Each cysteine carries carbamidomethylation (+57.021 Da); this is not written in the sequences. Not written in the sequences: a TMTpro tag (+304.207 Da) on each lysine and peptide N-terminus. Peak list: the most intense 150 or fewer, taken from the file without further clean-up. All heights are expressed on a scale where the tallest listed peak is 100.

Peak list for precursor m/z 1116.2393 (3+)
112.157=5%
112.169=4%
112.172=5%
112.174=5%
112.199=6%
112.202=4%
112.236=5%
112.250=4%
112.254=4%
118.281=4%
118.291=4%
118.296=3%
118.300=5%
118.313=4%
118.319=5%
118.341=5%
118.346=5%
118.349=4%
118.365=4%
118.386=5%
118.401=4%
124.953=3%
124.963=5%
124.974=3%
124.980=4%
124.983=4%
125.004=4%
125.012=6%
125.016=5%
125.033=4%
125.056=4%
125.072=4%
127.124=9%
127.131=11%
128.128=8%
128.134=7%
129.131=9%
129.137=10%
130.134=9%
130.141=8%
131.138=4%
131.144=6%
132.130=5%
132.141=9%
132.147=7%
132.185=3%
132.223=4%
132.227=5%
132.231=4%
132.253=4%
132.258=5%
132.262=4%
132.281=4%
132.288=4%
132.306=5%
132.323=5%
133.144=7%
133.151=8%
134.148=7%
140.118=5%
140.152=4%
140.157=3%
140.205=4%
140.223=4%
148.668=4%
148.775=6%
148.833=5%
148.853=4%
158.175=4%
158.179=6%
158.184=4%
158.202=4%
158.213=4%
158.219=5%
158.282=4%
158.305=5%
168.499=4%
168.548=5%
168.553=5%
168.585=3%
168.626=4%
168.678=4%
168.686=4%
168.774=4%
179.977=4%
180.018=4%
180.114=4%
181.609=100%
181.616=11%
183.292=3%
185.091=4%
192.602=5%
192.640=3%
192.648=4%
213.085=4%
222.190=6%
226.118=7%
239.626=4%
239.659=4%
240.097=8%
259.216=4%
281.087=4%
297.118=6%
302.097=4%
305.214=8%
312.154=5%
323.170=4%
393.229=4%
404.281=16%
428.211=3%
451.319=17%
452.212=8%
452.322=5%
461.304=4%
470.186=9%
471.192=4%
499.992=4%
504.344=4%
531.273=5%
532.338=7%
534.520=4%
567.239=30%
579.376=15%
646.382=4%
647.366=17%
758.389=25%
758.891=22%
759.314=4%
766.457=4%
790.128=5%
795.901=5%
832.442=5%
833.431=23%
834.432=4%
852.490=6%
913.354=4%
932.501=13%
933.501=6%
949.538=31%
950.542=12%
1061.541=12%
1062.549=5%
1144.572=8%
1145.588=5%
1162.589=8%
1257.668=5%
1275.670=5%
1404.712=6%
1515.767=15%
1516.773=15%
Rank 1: VGAN(+0.98)GEVETLEQGELPPQEDPSWQK (0.90)
Molecular formula: C134[13C]14H230N32[15N]4O51; Calculated monoisotopic mass: 3345.6862 Da; Error: +3.0 ppm; Matched intensity: 48%; Precursor neutral mass: 3345.696 Da; Residues whose order the peaks leave open: G5-E6, Q12-L15, P16-D20, S22-W23
Ions assigned: y5 = 949.54 | PPQED internal = 567.24 | y10++ = 758.39 | b6 = 833.43 | y10++ isotope = 758.89 | y1 = 451.32 | b4 = 647.37 | b1 = 404.28 | y2 = 579.38 | y10 = 1515.77 | y10 isotope = 1516.77 | b7 = 932.50 | y5 isotope = 950.54 | b8 = 1061.54 | reporter ion = 127.13 | reporter ion = 129.14 | reporter ion = 127.12 | reporter ion = 130.13 | PQED internal = 470.19 | reporter ion = 132.14 | reporter ion = 129.13 | tag ion = 305.21 | reporter ion = 128.13 | reporter ion = 130.14 | PPQE internal = 452.21 | b9-H2O = 1144.57 | reporter ion = 133.15 | b9 = 1162.59 | reporter ion = 132.15 | b3 = 532.34 | reporter ion = 134.15 | reporter ion = 128.13 | reporter ion = 133.14 | reporter ion = 131.14 | b11 = 1404.71 | y4 = 852.49 | b7 isotope = 933.50 | y1 isotope = 452.32 | b10 = 1275.67 | b8 isotope = 1062.55 | b10-H2O = 1257.67 | b2 = 461.30 | b6 isotope = 834.43 | PPQ internal = 323.17 | N(+0.98)GE internal = 302.10 | a3 = 504.34 | reporter ion = 131.14 | PQED internal isotope = 471.19 | LEQG internal = 428.21

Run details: The sample was taken from Homo sapiens. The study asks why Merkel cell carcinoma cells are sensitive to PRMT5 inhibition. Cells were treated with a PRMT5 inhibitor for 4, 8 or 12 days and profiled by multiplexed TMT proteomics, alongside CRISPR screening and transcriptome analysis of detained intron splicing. Sample details: material: Merkel cell carcinoma cells. The protease here was trypsin. Spectra from Orbitrap Eclipse, fragmentation method HCD.